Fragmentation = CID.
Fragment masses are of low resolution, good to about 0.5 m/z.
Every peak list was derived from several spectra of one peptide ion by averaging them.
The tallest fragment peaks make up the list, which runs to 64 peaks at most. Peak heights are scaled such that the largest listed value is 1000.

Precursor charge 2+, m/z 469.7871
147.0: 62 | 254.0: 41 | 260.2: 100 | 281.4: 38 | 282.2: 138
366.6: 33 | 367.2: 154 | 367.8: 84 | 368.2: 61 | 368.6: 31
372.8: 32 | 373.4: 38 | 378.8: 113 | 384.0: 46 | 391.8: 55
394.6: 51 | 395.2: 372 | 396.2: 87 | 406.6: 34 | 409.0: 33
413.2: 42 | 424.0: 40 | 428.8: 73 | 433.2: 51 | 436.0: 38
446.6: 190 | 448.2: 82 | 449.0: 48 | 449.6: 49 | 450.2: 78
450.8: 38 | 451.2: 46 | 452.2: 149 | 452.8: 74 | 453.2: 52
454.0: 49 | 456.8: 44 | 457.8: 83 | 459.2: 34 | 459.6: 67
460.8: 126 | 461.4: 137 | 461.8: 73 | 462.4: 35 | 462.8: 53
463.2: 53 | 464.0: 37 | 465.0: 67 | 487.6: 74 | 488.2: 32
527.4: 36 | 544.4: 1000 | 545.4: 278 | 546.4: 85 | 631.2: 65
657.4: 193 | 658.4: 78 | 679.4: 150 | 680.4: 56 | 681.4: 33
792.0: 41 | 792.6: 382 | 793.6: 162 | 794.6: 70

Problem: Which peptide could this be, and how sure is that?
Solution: E(pyro)AVLGNLLK
Match confidence: 0.99

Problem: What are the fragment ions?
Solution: [(260.2, "y2"), (282.2, "b3"), (373.4, "y3"), (378.8, "y7 2+"), (395.2, "b4"), (396.2, "b4 13C"), (452.2, "b5"), (460.8, "precursor-H2O 2+"), (527.4, "y5-NH3"), (544.4, "y5"), (545.4, "y5 13C"), (657.4, "y6"), (658.4, "y6 13C"), (679.4, "b7"), (680.4, "b7 13C"), (792.6, "b8"), (793.6, "b8 13C")]

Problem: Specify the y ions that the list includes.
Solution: y2, y3, y5, y6 and y7.

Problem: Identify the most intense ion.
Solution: m/z 544.4 is due to y5, that is, the last 5 residues (GNLLK), charge 1+.

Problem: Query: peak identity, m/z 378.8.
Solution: The ion observed at m/z 378.8 is y7 2+. It represents the last 7 residues (VLGNLLK), charge 2+.